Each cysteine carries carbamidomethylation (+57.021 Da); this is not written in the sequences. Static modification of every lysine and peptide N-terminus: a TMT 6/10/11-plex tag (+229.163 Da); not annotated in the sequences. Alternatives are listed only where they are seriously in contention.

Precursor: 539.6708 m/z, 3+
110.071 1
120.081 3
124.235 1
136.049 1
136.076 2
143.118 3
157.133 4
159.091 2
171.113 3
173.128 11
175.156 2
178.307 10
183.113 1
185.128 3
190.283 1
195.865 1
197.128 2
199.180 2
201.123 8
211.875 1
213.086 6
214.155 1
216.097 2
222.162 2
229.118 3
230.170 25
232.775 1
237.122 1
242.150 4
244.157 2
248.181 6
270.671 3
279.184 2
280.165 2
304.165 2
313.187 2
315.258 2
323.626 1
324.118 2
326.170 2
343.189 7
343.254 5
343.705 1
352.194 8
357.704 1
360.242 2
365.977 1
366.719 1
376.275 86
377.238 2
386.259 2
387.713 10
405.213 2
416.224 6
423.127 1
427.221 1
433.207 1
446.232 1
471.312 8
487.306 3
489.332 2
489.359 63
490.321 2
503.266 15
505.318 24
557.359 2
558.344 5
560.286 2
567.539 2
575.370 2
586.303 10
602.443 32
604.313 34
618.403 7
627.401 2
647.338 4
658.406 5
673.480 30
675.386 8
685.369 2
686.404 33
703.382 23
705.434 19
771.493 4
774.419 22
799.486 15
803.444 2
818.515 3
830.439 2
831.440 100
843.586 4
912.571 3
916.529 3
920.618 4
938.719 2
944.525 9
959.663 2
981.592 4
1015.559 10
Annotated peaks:
y1 376.28
y2 489.36
y3 602.44
y4 673.48
y6 843.59
b3 503.27
b4 604.31
b5 703.38
b6 774.42
b7 831.44
b8 944.53
b9 1015.56
b4-H2O 586.30
b5-H2O 685.37
a2 360.24
a5 675.39
a7 803.44
a8 916.53
int VA-CO 143.12
int IA-CO 157.13
int VA 171.11
int TV-CO 173.13
int TV-H2O 183.11
int IA 185.13
int TV 201.12
int AGI 242.15
int AGIA 313.19
cleaved tag 230.17
Putative peptide: GTDTVAGIALIK, very strong
Modifications: only the fixed ones; Formula: C67[13C]8H131N15[15N]2O21; Theoretical neutral mass: 1615.9915 Da; Precursor mass error: -0.5 ppm; Measured neutral mass: 1615.991 Da

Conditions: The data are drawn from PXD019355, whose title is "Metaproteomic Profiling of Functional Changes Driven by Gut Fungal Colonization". The origin of the sample is Mus musculus. The sample: material: jejunal tissue. Protein cleavage by trypsin. Fragmentation was carried out by HCD, with Orbitrap Fusion Lumos as the instrument.